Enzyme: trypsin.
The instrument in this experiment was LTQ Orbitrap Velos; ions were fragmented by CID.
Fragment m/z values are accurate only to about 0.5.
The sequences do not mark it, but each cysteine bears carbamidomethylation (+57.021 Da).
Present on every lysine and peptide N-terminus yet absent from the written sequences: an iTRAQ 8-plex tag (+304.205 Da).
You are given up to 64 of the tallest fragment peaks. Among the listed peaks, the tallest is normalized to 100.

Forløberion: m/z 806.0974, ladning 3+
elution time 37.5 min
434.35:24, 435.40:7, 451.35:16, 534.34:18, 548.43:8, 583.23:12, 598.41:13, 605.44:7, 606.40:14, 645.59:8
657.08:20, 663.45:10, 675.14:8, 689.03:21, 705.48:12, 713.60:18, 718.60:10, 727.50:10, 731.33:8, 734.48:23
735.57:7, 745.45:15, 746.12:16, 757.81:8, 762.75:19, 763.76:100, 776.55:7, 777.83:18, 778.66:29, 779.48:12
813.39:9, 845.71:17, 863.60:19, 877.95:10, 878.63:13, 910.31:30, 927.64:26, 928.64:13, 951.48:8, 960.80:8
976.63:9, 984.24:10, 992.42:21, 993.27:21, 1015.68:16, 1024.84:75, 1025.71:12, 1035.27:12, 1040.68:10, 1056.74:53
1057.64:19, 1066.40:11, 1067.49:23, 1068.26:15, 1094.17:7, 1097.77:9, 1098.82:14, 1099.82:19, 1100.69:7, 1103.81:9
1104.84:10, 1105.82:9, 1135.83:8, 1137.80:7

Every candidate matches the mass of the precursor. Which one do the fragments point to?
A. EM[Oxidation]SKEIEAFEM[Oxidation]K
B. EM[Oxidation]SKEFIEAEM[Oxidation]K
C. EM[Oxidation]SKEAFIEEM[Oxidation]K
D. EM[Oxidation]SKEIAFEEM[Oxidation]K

B, sequence EM[Oxidation]SKEFIEAEM[Oxidation]K.

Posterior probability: 99%
Marked peaks: b1 434.35, b1 M+1 435.40, y1 451.35, y2 598.41, b6++ 689.03, y3 727.50, b7++ 745.45, b9++ 845.71, b10++ 910.31, y5 927.64, y5 M+1 928.64, y11++ 992.42, y6 1040.68